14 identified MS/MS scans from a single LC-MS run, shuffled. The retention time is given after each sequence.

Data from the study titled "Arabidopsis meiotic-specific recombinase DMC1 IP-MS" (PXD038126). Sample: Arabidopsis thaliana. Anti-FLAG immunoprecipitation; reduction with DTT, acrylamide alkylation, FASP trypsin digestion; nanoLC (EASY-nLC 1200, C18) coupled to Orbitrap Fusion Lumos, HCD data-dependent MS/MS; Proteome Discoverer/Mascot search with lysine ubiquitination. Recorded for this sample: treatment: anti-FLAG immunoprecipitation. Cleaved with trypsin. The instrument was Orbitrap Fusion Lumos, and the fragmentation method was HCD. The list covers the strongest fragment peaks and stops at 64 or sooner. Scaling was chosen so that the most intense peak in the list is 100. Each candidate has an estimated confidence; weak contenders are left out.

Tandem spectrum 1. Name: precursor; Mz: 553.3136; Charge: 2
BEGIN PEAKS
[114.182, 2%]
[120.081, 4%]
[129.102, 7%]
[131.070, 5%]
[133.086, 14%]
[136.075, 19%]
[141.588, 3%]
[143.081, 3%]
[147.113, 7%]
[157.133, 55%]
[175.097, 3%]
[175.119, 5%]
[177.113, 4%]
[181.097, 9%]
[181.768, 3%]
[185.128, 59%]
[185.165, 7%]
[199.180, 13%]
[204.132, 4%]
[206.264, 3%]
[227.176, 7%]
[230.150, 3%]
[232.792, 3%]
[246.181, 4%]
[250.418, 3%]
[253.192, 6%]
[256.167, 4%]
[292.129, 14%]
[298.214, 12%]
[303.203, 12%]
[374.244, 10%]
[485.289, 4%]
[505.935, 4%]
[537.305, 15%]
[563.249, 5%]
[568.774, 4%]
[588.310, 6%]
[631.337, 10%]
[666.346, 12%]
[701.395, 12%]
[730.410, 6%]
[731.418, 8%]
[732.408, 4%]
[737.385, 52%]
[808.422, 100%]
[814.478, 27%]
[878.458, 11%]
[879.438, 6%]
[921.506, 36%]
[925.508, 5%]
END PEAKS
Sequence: ALIAAEYAGVK (prob. 99%)
Annotated peaks: [(147.113, "y1"), (246.181, "y2"), (303.203, "y3"), (374.244, "y4"), (537.305, "y5"), (666.346, "y6"), (737.385, "y7"), (808.422, "y8"), (921.506, "y9"), (185.128, "b2"), (298.214, "b3"), (129.102, "y1-H2O"), (157.133, "a2"), (143.081, "internal AA"), (199.180, "internal LI-CO"), (227.176, "internal LI"), (256.167, "internal IAA"), (292.129, "internal YAG"), (136.075, "Y immonium")]
RT: 32.8 min

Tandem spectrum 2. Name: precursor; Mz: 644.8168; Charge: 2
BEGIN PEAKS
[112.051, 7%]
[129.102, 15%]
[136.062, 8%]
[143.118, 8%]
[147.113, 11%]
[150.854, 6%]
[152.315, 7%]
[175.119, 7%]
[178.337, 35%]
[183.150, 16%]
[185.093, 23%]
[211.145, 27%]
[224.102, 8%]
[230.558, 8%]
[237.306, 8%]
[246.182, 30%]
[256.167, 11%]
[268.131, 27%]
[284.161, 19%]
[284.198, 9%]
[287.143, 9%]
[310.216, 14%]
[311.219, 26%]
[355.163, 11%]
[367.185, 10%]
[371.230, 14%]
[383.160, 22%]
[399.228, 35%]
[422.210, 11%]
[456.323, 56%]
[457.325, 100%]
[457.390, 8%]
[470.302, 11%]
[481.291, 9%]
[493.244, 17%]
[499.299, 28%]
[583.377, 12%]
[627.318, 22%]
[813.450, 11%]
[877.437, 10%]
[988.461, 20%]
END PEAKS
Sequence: (+42.01)-AAVQQQQAM(+15.99)QK (prob. 99%)
Annotated peaks: [(147.113, "y1"), (422.210, "y3"), (493.244, "y4"), (185.093, "b2"), (284.161, "b3"), (129.102, "y1-H2O"), (988.461, "y8-NH3"), (256.167, "a3")]
RT: 18.7 min

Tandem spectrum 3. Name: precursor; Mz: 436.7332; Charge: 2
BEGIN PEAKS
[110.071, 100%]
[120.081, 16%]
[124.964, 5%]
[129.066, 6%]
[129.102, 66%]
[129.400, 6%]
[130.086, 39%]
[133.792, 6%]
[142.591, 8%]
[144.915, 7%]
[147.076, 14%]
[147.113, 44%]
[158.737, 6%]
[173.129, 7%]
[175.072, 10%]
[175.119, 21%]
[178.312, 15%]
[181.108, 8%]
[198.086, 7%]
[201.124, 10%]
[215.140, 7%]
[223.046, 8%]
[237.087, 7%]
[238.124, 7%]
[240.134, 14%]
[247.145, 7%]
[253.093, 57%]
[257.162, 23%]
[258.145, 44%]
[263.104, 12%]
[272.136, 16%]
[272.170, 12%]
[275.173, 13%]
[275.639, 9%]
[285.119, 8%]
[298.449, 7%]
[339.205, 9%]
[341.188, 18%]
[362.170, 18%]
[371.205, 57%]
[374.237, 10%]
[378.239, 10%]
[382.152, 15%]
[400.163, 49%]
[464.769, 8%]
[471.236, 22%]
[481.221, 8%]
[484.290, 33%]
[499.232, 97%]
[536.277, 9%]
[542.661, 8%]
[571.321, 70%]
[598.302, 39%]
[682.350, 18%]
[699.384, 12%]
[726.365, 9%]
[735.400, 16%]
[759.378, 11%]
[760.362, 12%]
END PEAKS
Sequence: HDFVVQK (prob. 99%)
Annotated peaks: [(147.113, "y1"), (275.173, "y2"), (374.237, "y3"), (735.400, "y6"), (253.093, "b2"), (400.163, "b3"), (499.232, "b4"), (598.302, "b5"), (726.365, "b6"), (129.102, "y1-H2O"), (130.086, "y1-NH3"), (257.162, "y2-H2O"), (258.145, "y2-NH3"), (382.152, "b3-H2O"), (481.221, "b4-H2O"), (471.236, "a4"), (247.145, "internal FV"), (263.104, "internal DF"), (362.170, "internal DFV"), (110.071, "H immonium"), (120.081, "F immonium")]
RT: 19.7 min

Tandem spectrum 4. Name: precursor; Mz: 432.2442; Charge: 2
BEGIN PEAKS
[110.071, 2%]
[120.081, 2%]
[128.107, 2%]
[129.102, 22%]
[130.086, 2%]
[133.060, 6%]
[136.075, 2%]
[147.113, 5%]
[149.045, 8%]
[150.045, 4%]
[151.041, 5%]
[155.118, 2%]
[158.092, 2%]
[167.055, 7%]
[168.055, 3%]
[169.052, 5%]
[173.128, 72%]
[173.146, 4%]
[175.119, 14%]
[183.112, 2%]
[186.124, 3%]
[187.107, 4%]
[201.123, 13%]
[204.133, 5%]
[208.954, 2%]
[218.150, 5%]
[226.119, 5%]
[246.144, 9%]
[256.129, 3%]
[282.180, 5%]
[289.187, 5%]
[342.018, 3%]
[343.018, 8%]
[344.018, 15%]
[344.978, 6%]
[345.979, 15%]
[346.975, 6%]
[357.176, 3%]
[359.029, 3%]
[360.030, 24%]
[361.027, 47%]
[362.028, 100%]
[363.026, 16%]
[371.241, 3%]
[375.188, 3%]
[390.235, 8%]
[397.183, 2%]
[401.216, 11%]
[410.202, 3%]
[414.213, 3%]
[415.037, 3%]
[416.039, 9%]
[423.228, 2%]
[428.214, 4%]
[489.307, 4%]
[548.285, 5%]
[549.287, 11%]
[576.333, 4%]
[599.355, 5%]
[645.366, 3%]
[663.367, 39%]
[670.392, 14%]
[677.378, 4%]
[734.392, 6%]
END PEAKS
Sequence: SISSVTAAK (prob. 99%)
Annotated peaks: [(147.113, "y1"), (218.150, "y2"), (289.187, "y3"), (390.235, "y4"), (489.307, "y5"), (576.333, "y6"), (663.367, "y7"), (201.123, "b2"), (375.188, "b4"), (129.102, "y1-H2O"), (130.086, "y1-NH3"), (187.107, "y4-NH3^2"), (183.112, "b2-H2O"), (357.176, "b4-H2O"), (173.128, "a2")]
RT: 19.3 min

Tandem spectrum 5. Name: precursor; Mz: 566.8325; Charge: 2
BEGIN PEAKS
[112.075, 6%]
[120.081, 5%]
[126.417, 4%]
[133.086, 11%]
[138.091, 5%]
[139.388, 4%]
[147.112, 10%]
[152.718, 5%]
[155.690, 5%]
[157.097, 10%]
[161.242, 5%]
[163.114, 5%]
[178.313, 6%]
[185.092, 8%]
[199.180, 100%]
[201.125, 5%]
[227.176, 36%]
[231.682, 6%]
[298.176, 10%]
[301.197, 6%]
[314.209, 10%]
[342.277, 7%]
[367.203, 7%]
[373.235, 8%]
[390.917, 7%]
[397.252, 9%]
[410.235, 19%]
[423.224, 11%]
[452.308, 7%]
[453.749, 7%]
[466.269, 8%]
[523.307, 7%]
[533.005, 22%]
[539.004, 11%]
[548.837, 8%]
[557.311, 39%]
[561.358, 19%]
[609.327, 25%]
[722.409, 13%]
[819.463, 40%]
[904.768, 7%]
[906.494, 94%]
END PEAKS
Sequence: LISPLSVFEK (prob. 99%)
Annotated peaks: [(147.112, "y1"), (423.224, "y3"), (609.327, "y5"), (722.409, "y6"), (819.463, "y7"), (410.235, "y7^2"), (906.494, "y8"), (453.749, "y8^2"), (227.176, "b2"), (314.209, "b3"), (199.180, "a2"), (157.097, "internal SP-CO"), (185.092, "internal SP"), (201.125, "internal IS"), (298.176, "internal ISP"), (120.081, "F immonium")]
RT: 46.6 min

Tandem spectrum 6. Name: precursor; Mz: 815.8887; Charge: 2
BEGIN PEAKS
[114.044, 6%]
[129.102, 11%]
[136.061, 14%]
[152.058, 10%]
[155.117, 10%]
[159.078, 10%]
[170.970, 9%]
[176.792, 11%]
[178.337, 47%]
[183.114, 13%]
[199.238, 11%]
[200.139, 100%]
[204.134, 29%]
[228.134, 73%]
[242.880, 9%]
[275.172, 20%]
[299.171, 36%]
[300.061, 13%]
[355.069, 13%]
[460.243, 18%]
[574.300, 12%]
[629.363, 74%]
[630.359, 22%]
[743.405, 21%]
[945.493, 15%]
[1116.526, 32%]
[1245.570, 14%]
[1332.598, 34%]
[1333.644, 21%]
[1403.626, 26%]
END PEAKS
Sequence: NLASEGDSNNPGSLAGK (prob. 99%)
Annotated peaks: [(204.134, "y2"), (275.172, "y3"), (629.363, "y7"), (743.405, "y8"), (1116.526, "y12"), (1245.570, "y13"), (1332.598, "y14"), (228.134, "b2"), (299.171, "b3"), (129.102, "y1-H2O"), (200.139, "a2"), (159.078, "internal AS")]
RT: 24.3 min

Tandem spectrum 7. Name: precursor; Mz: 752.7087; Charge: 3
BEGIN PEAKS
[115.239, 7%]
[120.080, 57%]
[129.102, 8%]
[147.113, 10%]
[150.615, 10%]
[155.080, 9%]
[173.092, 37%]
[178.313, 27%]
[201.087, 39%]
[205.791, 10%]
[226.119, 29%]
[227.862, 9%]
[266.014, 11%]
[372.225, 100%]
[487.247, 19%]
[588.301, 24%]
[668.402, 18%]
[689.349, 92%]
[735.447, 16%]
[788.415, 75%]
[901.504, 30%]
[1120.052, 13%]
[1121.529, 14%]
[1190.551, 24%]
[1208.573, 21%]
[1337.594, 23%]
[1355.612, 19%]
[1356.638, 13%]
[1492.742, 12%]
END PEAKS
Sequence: AEEAINHLGADSFLVTTDPQK (prob. 99%)
Annotated peaks: [(147.113, "y1"), (372.225, "y3"), (487.247, "y4"), (588.301, "y5"), (689.349, "y6"), (788.415, "y7"), (901.504, "y8"), (201.087, "b2"), (1121.529, "b11"), (1208.573, "b12"), (1355.612, "b13"), (129.102, "y1-H2O"), (1190.551, "b12-H2O"), (173.092, "a2"), (226.119, "internal PQ"), (120.080, "F immonium")]
RT: 38.1 min

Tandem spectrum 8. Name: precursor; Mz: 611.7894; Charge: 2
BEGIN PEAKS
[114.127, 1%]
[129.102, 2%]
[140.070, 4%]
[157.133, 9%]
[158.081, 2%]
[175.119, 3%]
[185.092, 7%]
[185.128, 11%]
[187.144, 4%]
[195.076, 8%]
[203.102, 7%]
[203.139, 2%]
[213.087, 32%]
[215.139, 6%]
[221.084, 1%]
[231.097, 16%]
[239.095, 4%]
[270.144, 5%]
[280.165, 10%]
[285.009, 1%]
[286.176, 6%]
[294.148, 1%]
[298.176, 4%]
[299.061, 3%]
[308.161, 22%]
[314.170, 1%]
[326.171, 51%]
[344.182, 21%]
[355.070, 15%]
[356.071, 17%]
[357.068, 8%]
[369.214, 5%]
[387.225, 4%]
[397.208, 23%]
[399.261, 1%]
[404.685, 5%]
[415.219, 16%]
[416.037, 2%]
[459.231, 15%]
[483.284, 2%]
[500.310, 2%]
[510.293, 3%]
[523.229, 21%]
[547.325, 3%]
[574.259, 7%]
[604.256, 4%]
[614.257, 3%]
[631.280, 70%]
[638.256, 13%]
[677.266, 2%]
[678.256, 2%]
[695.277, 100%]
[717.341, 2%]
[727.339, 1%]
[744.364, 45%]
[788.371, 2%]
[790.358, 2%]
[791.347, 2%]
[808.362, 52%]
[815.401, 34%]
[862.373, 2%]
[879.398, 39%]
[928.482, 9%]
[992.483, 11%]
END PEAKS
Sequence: ETLALGDSNM(+15.99)R (prob. 99%)
Annotated peaks: [(175.119, "y1"), (523.229, "y4"), (638.256, "y5"), (695.277, "y6"), (808.362, "y7"), (404.685, "y7^2"), (879.398, "y8"), (992.483, "y9"), (231.097, "b2"), (344.182, "b3"), (415.219, "b4"), (459.231, "y4-CH4SO"), (574.259, "y5-CH4SO"), (631.280, "y6-CH4SO"), (677.266, "y6-H2O"), (678.256, "y6-NH3"), (744.364, "y7-CH4SO"), (790.358, "y7-H2O"), (815.401, "y8-CH4SO"), (862.373, "y8-NH3"), (928.482, "y9-CH4SO"), (213.087, "b2-H2O"), (326.171, "b3-H2O"), (397.208, "b4-H2O"), (510.293, "b5-H2O"), (203.102, "a2"), (387.225, "a4"), (157.133, "internal LA-CO"), (185.128, "internal LA"), (187.144, "internal TL-CO"), (215.139, "internal TL"), (286.176, "internal TLA"), (399.261, "internal TLAL")]
RT: 25.3 min

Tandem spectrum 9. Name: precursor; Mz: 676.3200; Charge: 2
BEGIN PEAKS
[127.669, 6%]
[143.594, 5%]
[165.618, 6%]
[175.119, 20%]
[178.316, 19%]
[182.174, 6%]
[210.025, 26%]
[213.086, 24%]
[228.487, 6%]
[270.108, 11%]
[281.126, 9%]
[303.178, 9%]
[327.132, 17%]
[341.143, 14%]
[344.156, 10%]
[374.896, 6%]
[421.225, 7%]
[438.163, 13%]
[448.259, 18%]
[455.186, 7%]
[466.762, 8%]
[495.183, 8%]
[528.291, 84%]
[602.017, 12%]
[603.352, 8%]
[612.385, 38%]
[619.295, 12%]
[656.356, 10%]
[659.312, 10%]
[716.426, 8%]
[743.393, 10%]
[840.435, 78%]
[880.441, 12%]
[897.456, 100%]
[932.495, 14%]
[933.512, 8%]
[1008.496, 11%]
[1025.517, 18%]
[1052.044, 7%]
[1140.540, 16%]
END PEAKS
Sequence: GGPDQGPSQPQQR (prob. 99%)
Annotated peaks: [(175.119, "y1"), (303.178, "y2"), (528.291, "y4"), (656.356, "y5"), (743.393, "y6"), (840.435, "y7"), (897.456, "y8"), (1025.517, "y9"), (1140.540, "y10"), (619.295, "y11^2"), (327.132, "b4"), (455.186, "b5"), (880.441, "y8-NH3"), (1008.496, "y9-NH3"), (438.163, "b5-NH3"), (495.183, "b6-NH3"), (213.086, "internal PD"), (270.108, "internal GPD")]
RT: 15.5 min

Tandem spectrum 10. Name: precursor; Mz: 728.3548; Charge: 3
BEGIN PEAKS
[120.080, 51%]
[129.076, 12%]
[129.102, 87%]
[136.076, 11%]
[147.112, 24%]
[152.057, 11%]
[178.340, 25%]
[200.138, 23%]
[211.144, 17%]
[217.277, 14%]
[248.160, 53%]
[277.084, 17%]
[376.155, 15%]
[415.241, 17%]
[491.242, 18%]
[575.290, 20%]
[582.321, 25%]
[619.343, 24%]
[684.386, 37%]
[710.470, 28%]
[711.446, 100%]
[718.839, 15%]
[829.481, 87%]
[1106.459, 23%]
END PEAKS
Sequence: AKM(+15.99)EVATDEDFTPIKQDTK (prob. 99%)
Annotated peaks: [(147.112, "y1"), (248.160, "y2"), (491.242, "y4"), (619.343, "y5"), (829.481, "y7"), (415.241, "y7^2"), (718.839, "y12^2"), (200.138, "b2"), (575.290, "b5"), (1106.459, "b10"), (129.102, "y1-H2O"), (582.321, "b6-CH4SO"), (211.144, "internal PI"), (277.084, "internal M(+15.99)E"), (376.155, "internal M(+15.99)EV"), (120.080, "F immonium")]
RT: 26.5 min

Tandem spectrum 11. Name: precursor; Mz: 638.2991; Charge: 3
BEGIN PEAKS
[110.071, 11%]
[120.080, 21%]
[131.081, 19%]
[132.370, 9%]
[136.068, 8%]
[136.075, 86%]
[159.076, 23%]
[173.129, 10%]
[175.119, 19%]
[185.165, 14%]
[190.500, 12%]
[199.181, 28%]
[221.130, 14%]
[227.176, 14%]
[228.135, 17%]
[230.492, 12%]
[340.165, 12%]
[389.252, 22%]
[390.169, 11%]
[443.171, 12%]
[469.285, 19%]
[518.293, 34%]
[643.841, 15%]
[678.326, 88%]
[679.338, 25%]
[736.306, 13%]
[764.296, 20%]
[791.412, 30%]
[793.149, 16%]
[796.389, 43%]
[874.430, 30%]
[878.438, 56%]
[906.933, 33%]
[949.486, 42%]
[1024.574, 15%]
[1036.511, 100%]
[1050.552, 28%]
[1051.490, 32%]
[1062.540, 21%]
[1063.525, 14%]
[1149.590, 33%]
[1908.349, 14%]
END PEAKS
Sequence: TGYM(+15.99)TGHISASIC(+57.02)ELTR (prob. 99%)
Annotated peaks: [(175.119, "y1"), (389.252, "y3"), (518.293, "y4"), (678.326, "y5"), (791.412, "y6"), (878.438, "y7"), (949.486, "y8"), (1036.511, "y9"), (1149.590, "y10"), (643.841, "y11^2"), (796.389, "y14^2"), (159.076, "b2"), (764.296, "b7"), (131.081, "a2"), (736.306, "a7"), (443.171, "internal M(+15.99)TGH"), (110.071, "H immonium"), (136.075, "Y immonium")]
RT: 33.7 min

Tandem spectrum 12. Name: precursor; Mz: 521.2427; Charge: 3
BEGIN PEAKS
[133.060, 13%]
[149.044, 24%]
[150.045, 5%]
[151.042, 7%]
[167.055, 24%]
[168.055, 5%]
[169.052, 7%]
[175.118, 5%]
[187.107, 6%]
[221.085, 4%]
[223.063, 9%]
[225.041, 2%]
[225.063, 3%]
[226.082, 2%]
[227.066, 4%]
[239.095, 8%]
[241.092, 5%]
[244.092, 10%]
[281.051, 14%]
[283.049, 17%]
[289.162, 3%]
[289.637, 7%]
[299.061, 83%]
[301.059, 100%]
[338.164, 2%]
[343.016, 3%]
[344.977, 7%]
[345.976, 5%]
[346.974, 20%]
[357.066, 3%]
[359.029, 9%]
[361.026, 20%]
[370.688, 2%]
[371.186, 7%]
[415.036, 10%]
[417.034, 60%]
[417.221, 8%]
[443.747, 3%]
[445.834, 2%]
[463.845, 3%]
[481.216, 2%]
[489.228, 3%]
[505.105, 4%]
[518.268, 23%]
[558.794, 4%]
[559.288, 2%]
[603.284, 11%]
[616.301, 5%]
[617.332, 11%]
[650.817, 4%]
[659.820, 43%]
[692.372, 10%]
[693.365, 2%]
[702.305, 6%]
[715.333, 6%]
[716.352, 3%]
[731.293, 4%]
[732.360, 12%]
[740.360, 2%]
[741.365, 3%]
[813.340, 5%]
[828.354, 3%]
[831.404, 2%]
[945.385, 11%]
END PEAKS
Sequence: DQSDREVDVTQNR (prob. 99%)
Annotated peaks: [(175.118, "y1"), (289.162, "y2"), (417.221, "y3"), (518.268, "y4"), (617.332, "y5"), (732.360, "y6"), (558.794, "y9^2"), (616.301, "y10^2"), (659.820, "y11^2"), (244.092, "b2"), (731.293, "b6"), (945.385, "b8"), (715.333, "y6-NH3"), (650.817, "y11-H2O^2"), (226.082, "b2-H2O"), (227.066, "b2-NH3"), (813.340, "b7-NH3")]
RT: 19.1 min

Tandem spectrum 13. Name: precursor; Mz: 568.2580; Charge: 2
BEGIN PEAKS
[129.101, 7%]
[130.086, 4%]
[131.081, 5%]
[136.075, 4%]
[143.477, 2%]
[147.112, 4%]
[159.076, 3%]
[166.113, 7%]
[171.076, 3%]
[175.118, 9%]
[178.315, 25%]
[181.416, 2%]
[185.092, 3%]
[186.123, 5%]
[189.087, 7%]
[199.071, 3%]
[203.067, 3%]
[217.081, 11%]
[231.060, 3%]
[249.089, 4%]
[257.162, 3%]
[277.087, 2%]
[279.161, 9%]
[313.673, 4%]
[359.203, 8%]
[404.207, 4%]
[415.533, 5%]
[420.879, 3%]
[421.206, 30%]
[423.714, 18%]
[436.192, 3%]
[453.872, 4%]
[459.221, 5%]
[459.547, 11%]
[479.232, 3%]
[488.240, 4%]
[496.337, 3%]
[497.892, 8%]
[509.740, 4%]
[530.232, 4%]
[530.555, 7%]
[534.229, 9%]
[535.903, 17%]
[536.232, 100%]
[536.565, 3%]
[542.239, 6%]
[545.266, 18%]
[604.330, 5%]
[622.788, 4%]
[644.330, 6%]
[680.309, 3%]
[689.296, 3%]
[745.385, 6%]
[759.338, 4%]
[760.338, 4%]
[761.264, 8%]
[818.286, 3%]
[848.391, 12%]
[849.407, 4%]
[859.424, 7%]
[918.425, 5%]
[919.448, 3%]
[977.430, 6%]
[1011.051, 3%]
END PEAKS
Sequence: M(+15.99)ENTVGEPSR (prob. 90%)
Annotated peaks: [(175.118, "y1"), (359.203, "y3"), (488.240, "y4"), (545.266, "y5"), (644.330, "y6"), (745.385, "y7"), (859.424, "y8"), (277.087, "b2"), (421.206, "y8-H2O^2"), (249.089, "a2")]
RT: 16.5 min

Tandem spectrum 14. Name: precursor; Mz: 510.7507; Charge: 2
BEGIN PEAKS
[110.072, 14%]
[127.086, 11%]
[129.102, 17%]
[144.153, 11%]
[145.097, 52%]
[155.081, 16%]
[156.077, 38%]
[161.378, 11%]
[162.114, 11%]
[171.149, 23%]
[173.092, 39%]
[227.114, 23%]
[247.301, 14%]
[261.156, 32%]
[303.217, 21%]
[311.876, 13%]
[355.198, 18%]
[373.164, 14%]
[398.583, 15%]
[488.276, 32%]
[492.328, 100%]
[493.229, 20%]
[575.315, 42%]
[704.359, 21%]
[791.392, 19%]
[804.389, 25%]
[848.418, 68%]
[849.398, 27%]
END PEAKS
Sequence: ATGSESGAVNK (prob. 99%)
Annotated peaks: [(261.156, "y2"), (575.315, "y6"), (704.359, "y7"), (791.392, "y8"), (848.418, "y9"), (173.092, "b2"), (129.102, "y1-H2O"), (155.081, "b2-H2O"), (145.097, "a2")]
RT: 12.3 min